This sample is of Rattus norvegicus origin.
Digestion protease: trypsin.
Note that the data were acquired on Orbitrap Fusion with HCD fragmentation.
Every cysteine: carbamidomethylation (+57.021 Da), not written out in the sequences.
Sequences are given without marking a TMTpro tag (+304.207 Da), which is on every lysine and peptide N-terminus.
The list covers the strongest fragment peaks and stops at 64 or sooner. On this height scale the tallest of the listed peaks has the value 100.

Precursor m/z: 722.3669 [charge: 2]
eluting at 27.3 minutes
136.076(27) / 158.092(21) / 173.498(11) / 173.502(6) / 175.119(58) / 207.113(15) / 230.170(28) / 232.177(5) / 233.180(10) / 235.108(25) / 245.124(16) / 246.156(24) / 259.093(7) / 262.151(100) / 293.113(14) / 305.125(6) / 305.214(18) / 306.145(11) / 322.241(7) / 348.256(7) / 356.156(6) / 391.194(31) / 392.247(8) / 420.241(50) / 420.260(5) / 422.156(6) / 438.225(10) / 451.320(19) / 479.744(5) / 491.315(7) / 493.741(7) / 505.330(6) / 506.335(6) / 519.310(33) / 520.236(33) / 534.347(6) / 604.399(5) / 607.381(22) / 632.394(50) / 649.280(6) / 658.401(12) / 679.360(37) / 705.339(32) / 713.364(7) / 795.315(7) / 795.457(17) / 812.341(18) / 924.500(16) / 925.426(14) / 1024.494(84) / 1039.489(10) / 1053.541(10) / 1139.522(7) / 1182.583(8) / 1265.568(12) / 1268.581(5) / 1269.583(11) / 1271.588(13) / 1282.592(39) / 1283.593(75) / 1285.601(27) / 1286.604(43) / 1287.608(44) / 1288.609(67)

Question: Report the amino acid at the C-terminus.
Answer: It is arginine (R).

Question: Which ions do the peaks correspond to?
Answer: y2 262.151; y8 1024.494; y1 175.119; b1 420.241; b3 632.394; b2 519.310; y4 520.236; y3 391.194; imm Y 136.076; y1-NH3 158.092; intact tag 305.214; y6 812.341; b4 795.457; y2-NH3 245.124; b5 924.500; YE internal 293.113; y7 925.426; b6 1053.541; a1 392.247; b7 1182.583; y6-NH3 795.315; prec-H2O 2+ 713.364; EE internal 259.093; a2 491.315; y5 649.280; YEE internal 422.156; a3 604.399

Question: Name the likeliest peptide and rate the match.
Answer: DVIYEEESR (confident, 99%)

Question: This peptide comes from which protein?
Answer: DNA-binding protein SATB (Satb2, A6IP31), residues 553 to 561.